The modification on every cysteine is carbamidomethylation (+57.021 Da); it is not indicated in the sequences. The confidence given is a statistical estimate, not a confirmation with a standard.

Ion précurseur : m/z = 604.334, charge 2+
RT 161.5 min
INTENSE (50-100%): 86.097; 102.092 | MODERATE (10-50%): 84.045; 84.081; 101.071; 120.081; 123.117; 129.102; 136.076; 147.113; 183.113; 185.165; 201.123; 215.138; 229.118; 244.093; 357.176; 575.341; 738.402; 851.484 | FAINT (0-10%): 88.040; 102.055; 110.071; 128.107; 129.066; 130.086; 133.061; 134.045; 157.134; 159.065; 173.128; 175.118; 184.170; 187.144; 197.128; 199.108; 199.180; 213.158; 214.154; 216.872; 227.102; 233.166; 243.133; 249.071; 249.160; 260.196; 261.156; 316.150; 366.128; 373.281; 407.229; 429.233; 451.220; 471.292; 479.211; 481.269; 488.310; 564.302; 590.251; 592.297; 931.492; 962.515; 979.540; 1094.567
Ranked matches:
- LDQIYSDLLK (prob. 0.99)
Calculated monoisotopic mass: 1206.6496 Da
Intensity explained: 56%
Bonds covered: 9 of 9
Protein match: Envoplakin (evplb, A0AC58J0P1)
Observed mass: 1206.653 Da
Labelled peaks:
mz,ion
147.113,y1
260.196,y2
373.281,y3
488.310,y4
575.341,y5
738.402,y6
851.484,y7
979.540,y8
1094.567,y9
229.118,b2
357.176,b3
129.102,y1-H2O
130.086,y1-NH3
962.515,y8-NH3
481.269,y8-H2O(2+)
201.123,a2
244.093,internal DQ
316.150,internal SDL
366.128,internal YSD
429.233,internal SDLL
479.211,internal IYSD
84.045,imm Q-NH3
84.081,imm K-NH3
86.097,imm L/I
88.040,imm D
101.071,imm Q
136.076,imm Y

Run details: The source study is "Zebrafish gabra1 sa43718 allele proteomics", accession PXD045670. The sample was taken from Danio rerio. The sample: material: whole brain homogenate. Proteolysis was carried out with trypsin. Acquisition instrument: Q Exactive.